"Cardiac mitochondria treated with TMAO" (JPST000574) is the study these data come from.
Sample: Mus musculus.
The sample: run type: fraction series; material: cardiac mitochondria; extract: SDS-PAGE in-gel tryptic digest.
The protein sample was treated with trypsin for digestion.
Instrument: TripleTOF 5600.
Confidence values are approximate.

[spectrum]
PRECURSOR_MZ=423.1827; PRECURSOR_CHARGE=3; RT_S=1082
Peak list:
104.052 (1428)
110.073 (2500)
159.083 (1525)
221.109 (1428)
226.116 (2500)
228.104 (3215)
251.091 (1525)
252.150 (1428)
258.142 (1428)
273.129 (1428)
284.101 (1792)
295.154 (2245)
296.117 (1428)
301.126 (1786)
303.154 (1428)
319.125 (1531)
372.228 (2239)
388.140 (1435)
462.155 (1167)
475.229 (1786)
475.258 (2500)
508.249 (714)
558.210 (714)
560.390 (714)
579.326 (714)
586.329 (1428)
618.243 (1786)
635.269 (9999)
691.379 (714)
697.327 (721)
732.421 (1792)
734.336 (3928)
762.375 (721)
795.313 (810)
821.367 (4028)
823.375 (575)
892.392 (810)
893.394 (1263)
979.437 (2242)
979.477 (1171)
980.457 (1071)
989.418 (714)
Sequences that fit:
  AGC(+57.02)SASVC(+57.02)YHR | confident
Monoisotopic mass: 1266.5234 Da | Matched intensity: 35% | Bonds covered: 4 of 10 | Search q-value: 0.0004 | Species: Mus musculus | Measured neutral mass: 1266.526 Da | Order not fixed by the main ion series: A1-C3, S4-A5, C8-R11
Ions assigned: y4 (635.27), y5 (734.34), y6 (821.37), y8 (979.44), y4-NH3 (618.24), internal ASV (258.14), immonium H (110.07)